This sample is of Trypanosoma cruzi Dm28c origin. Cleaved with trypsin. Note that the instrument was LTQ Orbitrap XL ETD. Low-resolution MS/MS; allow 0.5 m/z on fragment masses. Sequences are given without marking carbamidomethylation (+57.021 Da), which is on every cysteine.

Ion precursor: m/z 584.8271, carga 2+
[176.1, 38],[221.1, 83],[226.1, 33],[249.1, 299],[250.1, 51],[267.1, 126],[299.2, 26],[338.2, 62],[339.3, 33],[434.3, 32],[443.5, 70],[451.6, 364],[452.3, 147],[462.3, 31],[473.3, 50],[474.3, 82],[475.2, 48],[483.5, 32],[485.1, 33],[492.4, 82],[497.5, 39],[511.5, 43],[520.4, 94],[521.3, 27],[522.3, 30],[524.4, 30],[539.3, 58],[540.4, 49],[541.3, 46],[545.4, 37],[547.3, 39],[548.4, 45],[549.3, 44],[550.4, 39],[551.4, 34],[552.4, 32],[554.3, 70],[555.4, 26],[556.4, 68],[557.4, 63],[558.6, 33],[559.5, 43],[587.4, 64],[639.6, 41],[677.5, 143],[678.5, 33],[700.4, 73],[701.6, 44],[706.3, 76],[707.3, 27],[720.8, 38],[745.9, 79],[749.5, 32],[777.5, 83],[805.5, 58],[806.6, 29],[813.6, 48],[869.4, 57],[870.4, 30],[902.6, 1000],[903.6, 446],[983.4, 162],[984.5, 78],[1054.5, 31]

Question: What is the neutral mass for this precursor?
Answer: Applying (m/z − 1.00728) × 2 yields 1167.640 Da.

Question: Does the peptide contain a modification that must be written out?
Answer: No, nothing to report.

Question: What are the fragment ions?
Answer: 338.2 = y2, 677.5 = y5, 805.5 = y6, 902.6 = y7, 451.6 = y7^2+, 520.4 = y8^2+, 267.1 = b2, 492.4 = b4, 434.3 = y3-17, 547.3 = y4-17, 249.1 = b2-18, 474.3 = b4-18, 587.4 = b5-18, 700.4 = b6-18, 813.6 = b7-18, 678.5 = y5 13C, 806.6 = y6 13C, 903.6 = y7 13C

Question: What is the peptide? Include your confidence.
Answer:
* EHPQILLYR, probability 99%